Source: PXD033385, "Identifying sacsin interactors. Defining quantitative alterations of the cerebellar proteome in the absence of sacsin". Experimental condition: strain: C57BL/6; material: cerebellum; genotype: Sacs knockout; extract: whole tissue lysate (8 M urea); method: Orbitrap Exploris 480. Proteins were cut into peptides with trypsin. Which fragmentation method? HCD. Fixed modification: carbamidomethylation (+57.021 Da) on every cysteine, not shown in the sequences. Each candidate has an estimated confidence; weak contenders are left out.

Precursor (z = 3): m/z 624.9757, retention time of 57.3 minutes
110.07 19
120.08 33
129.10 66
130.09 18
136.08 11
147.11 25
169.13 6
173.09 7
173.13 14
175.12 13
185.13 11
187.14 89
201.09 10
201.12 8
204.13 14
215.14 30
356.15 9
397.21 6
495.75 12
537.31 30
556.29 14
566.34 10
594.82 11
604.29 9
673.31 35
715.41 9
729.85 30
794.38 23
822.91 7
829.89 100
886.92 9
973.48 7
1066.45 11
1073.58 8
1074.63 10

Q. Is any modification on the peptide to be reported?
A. The answer is no.

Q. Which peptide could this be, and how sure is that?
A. TLAELPEEYRDFYAR
Reliability: 99%
Competing matches: n/a

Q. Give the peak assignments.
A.
y13²⁺	829.89
a2	187.14
y10²⁺	673.31
imm F	120.08
y11²⁺	729.85
b2	215.14
y12²⁺	794.38
y4	556.29
y1	175.12
y7²⁺	495.75
int. LA	185.13
imm Y	136.08
int. AE	201.09
int. PEE	356.15
int. AE-CO	173.09
b4-H2O	397.21

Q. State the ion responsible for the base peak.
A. The ion y13²⁺ gives the peak at m/z 829.89; it corresponds to the last 13 residues (AELPEEYRDFYAR), charge 2+.

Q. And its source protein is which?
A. tRNA wybutosine-synthesizing protein 5 (TYW5, A2RUC4, Homo sapiens), residues 285 to 299; number of other genes with the same peptide: 1.

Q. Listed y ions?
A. y1, y4, y7, y10, y11, y12 and y13.

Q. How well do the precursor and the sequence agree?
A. Theoretical m/z = 624.9757, thus error = -0.1 ppm.